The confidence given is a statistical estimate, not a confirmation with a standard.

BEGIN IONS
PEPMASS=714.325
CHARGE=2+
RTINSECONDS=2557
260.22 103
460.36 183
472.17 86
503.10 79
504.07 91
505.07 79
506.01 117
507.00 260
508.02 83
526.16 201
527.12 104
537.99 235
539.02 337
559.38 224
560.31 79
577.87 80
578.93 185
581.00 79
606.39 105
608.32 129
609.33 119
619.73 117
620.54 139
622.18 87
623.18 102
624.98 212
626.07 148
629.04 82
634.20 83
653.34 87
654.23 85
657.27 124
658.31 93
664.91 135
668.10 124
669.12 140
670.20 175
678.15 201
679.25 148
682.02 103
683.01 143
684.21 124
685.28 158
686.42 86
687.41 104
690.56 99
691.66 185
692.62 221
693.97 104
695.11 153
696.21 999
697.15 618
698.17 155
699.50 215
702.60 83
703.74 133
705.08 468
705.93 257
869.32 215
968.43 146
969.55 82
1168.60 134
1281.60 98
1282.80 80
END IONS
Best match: not identified

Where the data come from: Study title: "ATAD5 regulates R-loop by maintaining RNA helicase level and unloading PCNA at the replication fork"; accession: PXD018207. Origin (species): Homo sapiens. Sample details: strain: HEK293T; material: nuclear extract; extract: Strep-Tactin pull-down. The protease used was trypsin. The instrument was Orbitrap Fusion Lumos, and the fragmentation method was CID. Fragment masses are of low resolution, good to about 0.5 m/z.